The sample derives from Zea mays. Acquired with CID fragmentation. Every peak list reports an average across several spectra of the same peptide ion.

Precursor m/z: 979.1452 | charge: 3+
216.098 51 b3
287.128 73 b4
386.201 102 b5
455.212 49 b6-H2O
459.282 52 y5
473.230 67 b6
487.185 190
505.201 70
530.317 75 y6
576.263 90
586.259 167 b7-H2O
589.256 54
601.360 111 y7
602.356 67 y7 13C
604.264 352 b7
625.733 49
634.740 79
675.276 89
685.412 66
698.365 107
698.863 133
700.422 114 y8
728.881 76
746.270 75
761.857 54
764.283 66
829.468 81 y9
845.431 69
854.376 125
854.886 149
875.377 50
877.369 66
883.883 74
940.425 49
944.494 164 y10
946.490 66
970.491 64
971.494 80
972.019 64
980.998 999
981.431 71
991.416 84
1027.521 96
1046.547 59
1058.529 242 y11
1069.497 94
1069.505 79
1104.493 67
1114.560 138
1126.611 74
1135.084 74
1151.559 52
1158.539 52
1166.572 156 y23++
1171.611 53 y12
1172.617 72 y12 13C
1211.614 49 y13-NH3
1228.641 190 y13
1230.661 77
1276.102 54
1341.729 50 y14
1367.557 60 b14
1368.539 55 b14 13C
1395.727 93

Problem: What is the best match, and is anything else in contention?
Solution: SGAAVSMPGM(+15.99)M(+15.99)DTVLNLGLNDEVAAGLAAK
Certainty: 99%

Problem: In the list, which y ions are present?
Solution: y5, y6, y7, y8, y9, y10, y11, y12, y13, y14 and y23.

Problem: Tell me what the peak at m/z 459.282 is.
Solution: That peak, m/z 459.282, is y5: the last 5 residues (GLAAK), charge 1+.